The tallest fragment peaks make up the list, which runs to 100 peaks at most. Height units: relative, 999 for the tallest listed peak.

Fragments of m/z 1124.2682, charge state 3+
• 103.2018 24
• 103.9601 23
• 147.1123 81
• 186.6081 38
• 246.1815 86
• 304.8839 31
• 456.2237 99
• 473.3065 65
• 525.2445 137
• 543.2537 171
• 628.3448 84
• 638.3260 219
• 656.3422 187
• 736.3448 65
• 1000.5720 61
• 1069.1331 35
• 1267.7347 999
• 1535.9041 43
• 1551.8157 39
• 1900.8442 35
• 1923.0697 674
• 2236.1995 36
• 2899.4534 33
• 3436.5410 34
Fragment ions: y1 (147.1123), y2 (246.1815), y4 (473.3065), y10 (1000.5720), y13 (1267.7347), y19 (1923.0697), b7 (736.3448), int(PPFN) (456.2237), int(PPFNS) (543.2537), int(PPFNSI) (656.3422)
Best candidate: SSATEFIIDGNSLIPPFNSIPGLGTNAALNIVK (low, 60%)

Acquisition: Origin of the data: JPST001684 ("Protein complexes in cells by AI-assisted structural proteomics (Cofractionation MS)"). Source species: Bacillus subtilis subsp. subtilis str. 168. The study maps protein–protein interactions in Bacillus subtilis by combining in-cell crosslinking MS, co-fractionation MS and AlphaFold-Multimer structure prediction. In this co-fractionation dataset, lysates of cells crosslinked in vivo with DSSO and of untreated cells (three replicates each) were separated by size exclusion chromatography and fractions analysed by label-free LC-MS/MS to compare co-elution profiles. Sample details: strain: 168. Protein digestion was performed with trypsin. These spectra were measured on Q Exactive.